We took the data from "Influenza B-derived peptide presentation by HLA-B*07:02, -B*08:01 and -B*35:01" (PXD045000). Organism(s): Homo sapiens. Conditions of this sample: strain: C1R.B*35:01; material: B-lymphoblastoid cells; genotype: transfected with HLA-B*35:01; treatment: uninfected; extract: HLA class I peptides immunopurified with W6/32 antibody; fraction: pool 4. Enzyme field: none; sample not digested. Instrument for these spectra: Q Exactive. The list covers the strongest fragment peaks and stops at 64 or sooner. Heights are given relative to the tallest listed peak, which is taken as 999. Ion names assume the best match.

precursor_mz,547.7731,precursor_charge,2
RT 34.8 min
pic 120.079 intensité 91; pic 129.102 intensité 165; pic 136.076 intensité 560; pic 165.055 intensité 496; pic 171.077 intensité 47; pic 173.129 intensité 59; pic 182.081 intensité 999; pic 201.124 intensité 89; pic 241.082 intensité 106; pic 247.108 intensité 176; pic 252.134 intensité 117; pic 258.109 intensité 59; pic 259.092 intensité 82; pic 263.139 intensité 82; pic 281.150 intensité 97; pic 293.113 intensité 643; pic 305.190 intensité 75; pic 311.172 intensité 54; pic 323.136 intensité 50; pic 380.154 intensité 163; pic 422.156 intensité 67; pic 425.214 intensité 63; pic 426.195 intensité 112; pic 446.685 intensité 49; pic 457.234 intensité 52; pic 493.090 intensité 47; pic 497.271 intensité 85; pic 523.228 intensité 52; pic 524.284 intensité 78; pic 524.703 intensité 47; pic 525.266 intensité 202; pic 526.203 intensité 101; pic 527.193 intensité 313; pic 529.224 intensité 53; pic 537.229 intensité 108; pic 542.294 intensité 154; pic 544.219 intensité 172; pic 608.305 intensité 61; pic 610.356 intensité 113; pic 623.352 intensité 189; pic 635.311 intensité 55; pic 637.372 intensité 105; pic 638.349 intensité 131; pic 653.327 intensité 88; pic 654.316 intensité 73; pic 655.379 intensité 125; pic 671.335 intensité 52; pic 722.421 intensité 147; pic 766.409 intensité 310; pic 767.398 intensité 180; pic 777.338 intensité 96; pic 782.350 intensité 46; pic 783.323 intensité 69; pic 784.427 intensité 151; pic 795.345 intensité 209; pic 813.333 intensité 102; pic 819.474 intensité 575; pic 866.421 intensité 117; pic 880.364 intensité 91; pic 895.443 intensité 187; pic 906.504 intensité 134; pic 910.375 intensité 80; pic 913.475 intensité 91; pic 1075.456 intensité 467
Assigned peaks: 182.081 y1 | 293.113 y2-H2O | 136.076 immonium Y | 766.409 b7-H2O | 525.266 b5-NH3 | 895.443 y7 | 767.398 b7-NH3 | 542.294 b5 | 784.427 b7 | 638.349 b6-NH3 | 655.379 b6 | 426.195 b4-NH3 | 241.082 internal EE-H2O | 637.372 b6-H2O | 913.475 b8 | 263.139 b5-NH3²⁺ | 259.092 internal EE | 524.284 b5-H2O | 422.156 y3-H2O | 425.214 b4-H2O | 311.172 b3-NH3 | 457.234 b8²⁺
Suggested sequence: QAKDVIEEY
How sure: near certain, 99%
Modifications: none
Formula: C48H75N11O18
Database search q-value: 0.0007
Observed mass: 1093.532 Da
Order not shown by the fragments: Q1-A2, K3-V5